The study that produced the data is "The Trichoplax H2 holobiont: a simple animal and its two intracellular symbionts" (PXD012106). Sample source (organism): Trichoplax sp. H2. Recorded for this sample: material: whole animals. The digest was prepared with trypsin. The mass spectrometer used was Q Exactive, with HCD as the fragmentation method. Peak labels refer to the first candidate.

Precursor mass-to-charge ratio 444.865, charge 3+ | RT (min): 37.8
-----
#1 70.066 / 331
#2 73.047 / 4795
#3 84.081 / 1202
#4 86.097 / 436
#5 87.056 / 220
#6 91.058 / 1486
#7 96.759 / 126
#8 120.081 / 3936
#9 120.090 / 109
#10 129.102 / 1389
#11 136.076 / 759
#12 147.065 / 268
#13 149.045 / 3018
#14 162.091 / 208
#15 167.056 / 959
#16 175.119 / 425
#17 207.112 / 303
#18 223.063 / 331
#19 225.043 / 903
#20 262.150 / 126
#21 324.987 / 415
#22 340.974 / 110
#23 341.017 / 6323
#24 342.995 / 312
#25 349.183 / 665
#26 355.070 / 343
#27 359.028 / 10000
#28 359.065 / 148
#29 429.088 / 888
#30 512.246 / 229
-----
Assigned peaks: 175.119 y1; 262.150 y2; 349.183 y3; 512.246 y4; 207.112 a2; 84.081 imm. K-NH3; 87.056 imm. N; 120.081 imm. F; 136.076 imm. Y
Shortlist:
  FSNKDDNYSSR (strong)
Modifications: none
Intensity explained: 19%
From protein: RNA helicase (TRIADDRAFT_55837, B3RW01)
Precursor neutral mass: 1331.573 Da
Order not fixed by the main ion series: F1-N7